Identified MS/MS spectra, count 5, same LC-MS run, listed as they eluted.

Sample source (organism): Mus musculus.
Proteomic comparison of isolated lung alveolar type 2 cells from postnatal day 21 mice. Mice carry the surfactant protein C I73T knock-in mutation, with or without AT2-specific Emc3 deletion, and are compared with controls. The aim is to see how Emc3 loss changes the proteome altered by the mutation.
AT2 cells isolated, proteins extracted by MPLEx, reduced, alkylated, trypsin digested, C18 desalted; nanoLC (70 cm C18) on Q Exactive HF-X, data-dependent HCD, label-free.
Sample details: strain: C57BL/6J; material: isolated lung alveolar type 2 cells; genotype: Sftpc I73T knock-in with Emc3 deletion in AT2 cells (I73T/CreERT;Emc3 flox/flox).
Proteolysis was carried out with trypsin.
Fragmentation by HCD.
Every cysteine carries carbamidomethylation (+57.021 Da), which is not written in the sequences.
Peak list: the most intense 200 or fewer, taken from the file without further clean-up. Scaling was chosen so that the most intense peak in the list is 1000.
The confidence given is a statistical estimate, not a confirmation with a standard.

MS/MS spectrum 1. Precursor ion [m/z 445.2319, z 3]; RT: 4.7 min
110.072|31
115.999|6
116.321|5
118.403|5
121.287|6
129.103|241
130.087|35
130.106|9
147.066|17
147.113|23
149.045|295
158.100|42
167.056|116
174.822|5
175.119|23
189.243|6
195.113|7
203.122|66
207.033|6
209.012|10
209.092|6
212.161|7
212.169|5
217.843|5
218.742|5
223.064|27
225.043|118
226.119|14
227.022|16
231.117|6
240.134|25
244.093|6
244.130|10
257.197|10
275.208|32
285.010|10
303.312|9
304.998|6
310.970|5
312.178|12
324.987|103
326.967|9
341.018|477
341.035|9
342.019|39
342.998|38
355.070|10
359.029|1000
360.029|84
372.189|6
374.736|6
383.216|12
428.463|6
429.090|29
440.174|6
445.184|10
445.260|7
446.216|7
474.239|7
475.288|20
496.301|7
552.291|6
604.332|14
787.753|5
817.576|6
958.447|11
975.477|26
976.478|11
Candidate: MVKDQQEAEKK [90%]
What each peak is: y1-H2O 129.103, y1-NH3 130.087, y1-H2O isotope 130.106, y1 147.113, a2 203.122, b2 231.117, y2-H2O 257.197, y2 275.208, b4 474.239, y4 475.288, y9++ 552.291, y5 604.332, y8-NH3 958.447, y8 975.477, y8 isotope 976.478

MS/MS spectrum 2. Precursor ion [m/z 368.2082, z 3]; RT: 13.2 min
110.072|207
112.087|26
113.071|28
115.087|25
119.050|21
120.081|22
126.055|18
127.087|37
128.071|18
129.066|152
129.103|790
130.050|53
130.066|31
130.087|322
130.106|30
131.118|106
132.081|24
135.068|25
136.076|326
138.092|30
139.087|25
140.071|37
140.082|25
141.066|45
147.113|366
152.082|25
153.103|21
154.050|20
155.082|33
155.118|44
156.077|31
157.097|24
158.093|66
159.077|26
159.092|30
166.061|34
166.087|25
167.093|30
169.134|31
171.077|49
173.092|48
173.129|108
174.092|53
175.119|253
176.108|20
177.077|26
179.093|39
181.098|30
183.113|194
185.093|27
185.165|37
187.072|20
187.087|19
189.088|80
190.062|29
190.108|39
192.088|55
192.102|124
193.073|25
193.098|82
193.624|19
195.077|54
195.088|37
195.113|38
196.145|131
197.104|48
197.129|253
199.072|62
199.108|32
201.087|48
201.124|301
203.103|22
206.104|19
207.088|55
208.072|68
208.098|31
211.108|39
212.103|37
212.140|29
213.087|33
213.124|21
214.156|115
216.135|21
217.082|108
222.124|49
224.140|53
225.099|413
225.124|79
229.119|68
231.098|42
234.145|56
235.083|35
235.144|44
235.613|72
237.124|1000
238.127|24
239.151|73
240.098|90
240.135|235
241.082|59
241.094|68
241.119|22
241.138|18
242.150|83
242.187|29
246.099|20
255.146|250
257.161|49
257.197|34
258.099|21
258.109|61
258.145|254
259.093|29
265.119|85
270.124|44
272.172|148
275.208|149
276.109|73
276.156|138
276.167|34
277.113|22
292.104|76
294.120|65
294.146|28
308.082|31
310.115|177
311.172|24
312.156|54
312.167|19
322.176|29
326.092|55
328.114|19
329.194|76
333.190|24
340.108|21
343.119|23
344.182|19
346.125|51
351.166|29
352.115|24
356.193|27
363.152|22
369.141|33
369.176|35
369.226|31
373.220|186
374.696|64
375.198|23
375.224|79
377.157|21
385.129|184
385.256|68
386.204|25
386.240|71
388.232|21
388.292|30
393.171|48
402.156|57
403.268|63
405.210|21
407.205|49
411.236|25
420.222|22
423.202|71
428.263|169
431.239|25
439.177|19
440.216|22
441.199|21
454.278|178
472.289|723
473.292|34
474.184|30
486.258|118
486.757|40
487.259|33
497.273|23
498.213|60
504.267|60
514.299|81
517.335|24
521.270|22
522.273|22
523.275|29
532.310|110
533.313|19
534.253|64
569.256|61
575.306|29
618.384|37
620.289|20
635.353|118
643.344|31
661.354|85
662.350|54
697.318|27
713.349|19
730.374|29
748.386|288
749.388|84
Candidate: IQLSEEQKK [99%]
What each peak is: y1-H2O 129.103, y1-NH3 130.087, y1 147.113, y3-NH3++ 193.624, a2 214.156, b2-H2O 224.140, b2-NH3 225.124, b2 242.150, y2-H2O 257.197, y4-NH3++ 258.145, y2 275.208, y5-H2O++ 322.176, y6++ 374.696, y6++ isotope 375.198, y3-H2O 385.256, y3-NH3 386.240, y3 403.268, y7++ 431.239, y8-H2O++ 486.258, y8-H2O++ isotope 486.757, y8-H2O++ 2nd isotope 487.259, y4-H2O 514.299, y4 532.310, y4 isotope 533.313, y5-H2O 643.344, y5 661.354, y6-H2O 730.374, y6 748.386, y6 isotope 749.388

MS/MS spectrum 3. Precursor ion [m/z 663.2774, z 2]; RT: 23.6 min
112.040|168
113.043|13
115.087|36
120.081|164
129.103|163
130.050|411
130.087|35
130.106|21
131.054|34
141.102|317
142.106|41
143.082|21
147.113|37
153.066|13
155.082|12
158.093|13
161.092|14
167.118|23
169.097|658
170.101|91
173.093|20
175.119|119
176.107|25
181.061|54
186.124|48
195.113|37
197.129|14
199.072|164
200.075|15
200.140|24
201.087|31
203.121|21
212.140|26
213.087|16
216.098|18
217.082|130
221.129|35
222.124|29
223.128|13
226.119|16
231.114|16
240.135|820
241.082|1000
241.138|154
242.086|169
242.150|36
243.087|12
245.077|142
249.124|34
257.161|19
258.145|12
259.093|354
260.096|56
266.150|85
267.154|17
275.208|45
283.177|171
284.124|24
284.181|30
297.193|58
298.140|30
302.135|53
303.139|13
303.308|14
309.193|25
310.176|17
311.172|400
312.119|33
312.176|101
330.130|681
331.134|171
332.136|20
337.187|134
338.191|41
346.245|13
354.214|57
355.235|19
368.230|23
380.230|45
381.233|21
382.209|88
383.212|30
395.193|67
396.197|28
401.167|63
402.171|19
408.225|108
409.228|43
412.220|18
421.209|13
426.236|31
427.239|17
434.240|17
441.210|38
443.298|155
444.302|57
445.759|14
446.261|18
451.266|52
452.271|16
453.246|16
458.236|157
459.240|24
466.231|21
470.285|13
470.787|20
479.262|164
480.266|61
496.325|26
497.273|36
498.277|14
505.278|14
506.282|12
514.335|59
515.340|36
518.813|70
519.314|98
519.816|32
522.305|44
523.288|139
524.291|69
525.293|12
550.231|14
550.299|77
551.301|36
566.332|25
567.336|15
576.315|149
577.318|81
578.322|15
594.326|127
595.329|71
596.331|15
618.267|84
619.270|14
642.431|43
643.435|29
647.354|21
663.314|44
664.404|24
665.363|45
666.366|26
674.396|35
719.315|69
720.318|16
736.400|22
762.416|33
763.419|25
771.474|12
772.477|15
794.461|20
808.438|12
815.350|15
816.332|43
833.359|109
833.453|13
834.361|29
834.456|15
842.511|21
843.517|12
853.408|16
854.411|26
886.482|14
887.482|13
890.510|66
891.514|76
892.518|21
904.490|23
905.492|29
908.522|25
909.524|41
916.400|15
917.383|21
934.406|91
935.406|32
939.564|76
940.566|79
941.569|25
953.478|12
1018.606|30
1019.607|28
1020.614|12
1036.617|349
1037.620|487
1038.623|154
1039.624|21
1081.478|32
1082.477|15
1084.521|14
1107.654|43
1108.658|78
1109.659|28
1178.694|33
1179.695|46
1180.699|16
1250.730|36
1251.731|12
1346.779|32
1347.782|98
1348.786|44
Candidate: DEFTNTCPADR [90%]
What each peak is: imm(F) 120.081, y1-NH3 158.093, y1 175.119, a2 217.082, b2 245.077, y4-NH3 441.210, y4 458.236, y4 isotope 459.240, y5 618.267, y5 isotope 619.270, y6 719.315, y6 isotope 720.318, y7-H2O 815.350, y7-NH3 816.332, y7 833.359, y7 isotope 834.361, y8-H2O 916.400, y8-NH3 917.383, y8 934.406, y8 isotope 935.406, y9 1081.478, y9 isotope 1082.477

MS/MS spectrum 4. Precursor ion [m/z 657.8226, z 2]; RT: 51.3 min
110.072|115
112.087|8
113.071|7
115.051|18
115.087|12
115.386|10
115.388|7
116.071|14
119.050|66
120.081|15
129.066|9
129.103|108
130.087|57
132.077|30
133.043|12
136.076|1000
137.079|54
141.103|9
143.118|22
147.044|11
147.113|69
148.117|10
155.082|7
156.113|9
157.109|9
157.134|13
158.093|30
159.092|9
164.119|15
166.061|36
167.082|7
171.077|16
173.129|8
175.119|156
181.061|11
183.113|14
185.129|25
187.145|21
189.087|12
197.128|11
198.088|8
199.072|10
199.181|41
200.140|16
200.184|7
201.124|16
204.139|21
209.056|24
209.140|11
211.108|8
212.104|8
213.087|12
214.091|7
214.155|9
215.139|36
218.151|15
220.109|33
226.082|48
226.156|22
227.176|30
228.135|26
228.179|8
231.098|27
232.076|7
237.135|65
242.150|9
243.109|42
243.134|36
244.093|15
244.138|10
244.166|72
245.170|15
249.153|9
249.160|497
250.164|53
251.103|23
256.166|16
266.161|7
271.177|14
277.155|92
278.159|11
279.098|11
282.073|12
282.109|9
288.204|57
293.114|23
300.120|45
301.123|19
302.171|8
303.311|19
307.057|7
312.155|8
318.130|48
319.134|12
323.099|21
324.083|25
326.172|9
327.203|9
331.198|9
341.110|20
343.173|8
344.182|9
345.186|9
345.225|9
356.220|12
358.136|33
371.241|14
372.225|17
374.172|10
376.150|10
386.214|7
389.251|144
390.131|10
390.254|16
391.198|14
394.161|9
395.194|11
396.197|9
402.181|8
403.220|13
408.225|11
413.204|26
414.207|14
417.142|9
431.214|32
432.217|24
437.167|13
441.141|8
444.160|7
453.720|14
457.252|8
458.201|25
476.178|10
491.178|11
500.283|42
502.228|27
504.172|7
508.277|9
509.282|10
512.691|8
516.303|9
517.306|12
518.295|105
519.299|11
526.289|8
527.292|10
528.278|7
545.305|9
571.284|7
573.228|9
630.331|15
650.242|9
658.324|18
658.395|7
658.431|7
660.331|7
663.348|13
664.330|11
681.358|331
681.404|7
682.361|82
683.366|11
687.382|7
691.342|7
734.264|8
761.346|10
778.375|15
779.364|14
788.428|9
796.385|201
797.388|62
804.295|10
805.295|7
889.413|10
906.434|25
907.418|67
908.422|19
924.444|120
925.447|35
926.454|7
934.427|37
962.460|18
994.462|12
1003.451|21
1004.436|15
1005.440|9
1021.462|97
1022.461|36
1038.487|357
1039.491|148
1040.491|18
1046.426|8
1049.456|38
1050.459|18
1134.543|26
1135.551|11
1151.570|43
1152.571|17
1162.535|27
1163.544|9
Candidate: YLNQDYETLR [99%]
What each peak is: imm(R-NH3) 112.087, imm(Y) 136.076, imm(Y) isotope 137.079, y1-H2O 157.109, y1-NH3 158.093, y1 175.119, int(TL-CO) 187.145, int(TL-H2O) 197.128, int(LN-CO) 200.140, int(ET-H2O) 213.087, int(TL) 215.139, int(LN) 228.135, int(ET) 231.098, int(NQ) 243.109, int(QD) 244.093, a2 249.160, a2 isotope 250.164, int(DY-CO) 251.103, y2-NH3 271.177, b2 277.155, b2 isotope 278.159, int(DY) 279.098, y2 288.204, int(YE) 293.114, int(ETL-H2O) 326.172, int(ETL) 344.182, int(NQD) 358.136, y3-H2O 371.241, y3-NH3 372.225, b3-NH3 374.172, int(YET-H2O) 376.150, y3 389.251, y3 isotope 390.254, b3 391.198, int(YET) 394.161, y7-H2O++ 453.720, y4-H2O 500.283, b4-NH3 502.228, y4 518.295, y4 isotope 519.299, y5-H2O 663.348, y5-NH3 664.330, y5 681.358, y5 isotope 682.361, y5 2nd isotope 683.366, y6-H2O 778.375, y6-NH3 779.364, y6 796.385, y6 isotope 797.388, y7-H2O 906.434, y7-NH3 907.418, y7-NH3 isotope 908.422, y7 924.444, y7 isotope 925.447, y7 2nd isotope 926.454, y8-NH3 1021.462, y8-NH3 isotope 1022.461, y8 1038.487, y8 isotope 1039.491, y8 2nd isotope 1040.491, y9-NH3 1134.543, y9-NH3 isotope 1135.551, y9 1151.570, y9 isotope 1152.571

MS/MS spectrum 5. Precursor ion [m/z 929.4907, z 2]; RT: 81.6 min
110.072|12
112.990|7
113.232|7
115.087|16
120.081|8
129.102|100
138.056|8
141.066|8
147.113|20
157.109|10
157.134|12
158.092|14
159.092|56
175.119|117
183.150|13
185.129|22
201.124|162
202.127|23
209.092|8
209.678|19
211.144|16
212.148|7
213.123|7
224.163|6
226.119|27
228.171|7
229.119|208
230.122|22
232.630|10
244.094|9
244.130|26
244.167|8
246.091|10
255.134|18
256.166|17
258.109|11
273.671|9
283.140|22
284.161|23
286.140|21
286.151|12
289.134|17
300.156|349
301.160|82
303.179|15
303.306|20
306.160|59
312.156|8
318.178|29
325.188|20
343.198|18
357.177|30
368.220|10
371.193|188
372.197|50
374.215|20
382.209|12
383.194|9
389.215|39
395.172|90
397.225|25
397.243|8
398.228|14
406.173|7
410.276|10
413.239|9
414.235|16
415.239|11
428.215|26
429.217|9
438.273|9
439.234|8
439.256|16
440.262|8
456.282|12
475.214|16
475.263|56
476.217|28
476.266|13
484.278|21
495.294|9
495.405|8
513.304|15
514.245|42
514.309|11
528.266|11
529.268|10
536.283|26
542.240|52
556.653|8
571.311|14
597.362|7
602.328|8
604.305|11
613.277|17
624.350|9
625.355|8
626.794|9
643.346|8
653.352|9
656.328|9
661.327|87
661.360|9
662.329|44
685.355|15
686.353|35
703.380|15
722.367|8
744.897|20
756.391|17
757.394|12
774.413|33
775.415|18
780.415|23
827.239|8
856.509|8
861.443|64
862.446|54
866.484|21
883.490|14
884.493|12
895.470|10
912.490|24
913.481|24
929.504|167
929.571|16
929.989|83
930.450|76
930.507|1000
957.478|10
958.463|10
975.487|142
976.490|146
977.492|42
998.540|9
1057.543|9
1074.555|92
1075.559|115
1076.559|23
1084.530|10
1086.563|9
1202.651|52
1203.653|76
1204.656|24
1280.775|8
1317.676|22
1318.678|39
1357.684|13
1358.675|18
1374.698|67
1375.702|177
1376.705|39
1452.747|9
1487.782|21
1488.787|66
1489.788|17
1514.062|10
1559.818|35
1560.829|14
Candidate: DLAALGDKVNSLGETAQR [99%]
What each peak is: y1-H2O 157.109, int(LA-CO) 157.134, y1-NH3 158.092, y1 175.119, int(LA) 185.129, a2 201.124, a2 isotope 202.127, int(KV) 228.171, b2 229.119, b2 isotope 230.122, int(DK) 244.130, int(LAA) 256.166, int(LGD) 286.140, y2-NH3 286.151, b3 300.156, b3 isotope 301.160, y2 303.179, a4 343.198, int(ALGD) 357.177, b4 371.193, b4 isotope 372.197, y3 374.215, int(LGDK) 414.235, a5 456.282, y4 475.263, y4 isotope 476.266, b5 484.278, y5 604.305, b7 656.328, y6 661.327, y6 isotope 662.329, y7 774.413, y7 isotope 775.415, y8 861.443, y8 isotope 862.446, b9 883.490, b9 isotope 884.493, y9-H2O 957.478, y9-NH3 958.463, y9 975.487, y9 isotope 976.490, y9 2nd isotope 977.492, y10 1074.555, y10 isotope 1075.559, y10 2nd isotope 1076.559, y11 1202.651, y11 isotope 1203.653, y11 2nd isotope 1204.656, y12 1317.676, y13-NH3 1357.684, y13 1374.698, y14 1487.782